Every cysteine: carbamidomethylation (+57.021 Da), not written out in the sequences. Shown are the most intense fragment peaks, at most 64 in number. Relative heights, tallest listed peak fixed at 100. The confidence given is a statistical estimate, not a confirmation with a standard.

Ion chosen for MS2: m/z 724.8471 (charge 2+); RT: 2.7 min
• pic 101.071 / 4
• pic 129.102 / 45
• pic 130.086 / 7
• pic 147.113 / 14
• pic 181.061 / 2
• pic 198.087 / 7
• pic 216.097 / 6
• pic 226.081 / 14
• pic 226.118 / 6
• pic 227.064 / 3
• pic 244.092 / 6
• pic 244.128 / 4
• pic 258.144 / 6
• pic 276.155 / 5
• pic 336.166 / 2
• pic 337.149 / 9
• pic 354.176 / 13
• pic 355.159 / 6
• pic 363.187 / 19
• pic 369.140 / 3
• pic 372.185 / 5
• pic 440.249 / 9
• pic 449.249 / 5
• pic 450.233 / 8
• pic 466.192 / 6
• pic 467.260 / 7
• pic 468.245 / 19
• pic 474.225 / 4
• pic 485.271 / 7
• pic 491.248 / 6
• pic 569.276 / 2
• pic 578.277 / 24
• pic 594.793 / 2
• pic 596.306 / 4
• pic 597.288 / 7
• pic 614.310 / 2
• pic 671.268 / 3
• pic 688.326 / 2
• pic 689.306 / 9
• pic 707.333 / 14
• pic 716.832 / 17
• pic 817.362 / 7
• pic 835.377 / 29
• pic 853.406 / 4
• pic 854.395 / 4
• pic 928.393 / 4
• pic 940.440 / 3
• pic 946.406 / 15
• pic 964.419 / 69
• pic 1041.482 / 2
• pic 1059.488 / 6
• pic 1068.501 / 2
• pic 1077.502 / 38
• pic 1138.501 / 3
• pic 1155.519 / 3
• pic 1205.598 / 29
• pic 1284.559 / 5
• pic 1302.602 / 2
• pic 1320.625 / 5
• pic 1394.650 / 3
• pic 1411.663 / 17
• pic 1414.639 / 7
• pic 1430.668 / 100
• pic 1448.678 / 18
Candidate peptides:
1) QDKIEEQSQSEK (prob. 99%)
Formula: C58H97N17O26 | Matched intensity: 67% | Bond coverage: 10 of 11 | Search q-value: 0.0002 | Neutral mass: 1447.680 Da | Residues whose order the peaks leave open: E6-Q7
Labelled peaks: 101.071: a1; 129.102: y1-H2O; 130.086: y1-NH3; 147.113: y1; 216.097: a2; 226.081: b2-H2O; 227.064: b2-NH3; 244.092: b2; 244.128: internal-DK; 258.144: y2-H2O; 276.155: y2; 354.176: b3-H2O; 355.159: b3-NH3; 363.187: y3; 372.185: b3; 467.260: b4-H2O; 468.245: b4-NH3; 485.271: b4; 491.248: y4; 578.277: y5; 594.793: y10-NH3^2; 596.306: b5-H2O; 597.288: b5-NH3; 614.310: b5; 688.326: y6-H2O; 689.306: y6-NH3; 817.362: y7-H2O; 835.377: y7; 853.406: b7-H2O; 854.395: b7-NH3; 940.440: b8-H2O; 946.406: y8-H2O; 964.419: y8; 1059.488: y9-H2O; 1068.501: b9-H2O; 1077.502: y9; 1155.519: b10-H2O; 1205.598: y10; 1284.559: b11-H2O; 1320.625: y11; 1448.678: prec

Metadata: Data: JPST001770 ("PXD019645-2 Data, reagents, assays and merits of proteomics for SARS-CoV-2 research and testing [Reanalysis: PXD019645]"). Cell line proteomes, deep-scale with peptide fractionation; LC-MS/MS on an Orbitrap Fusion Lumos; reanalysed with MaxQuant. Enzyme: trypsin. Measured on Orbitrap Fusion Lumos.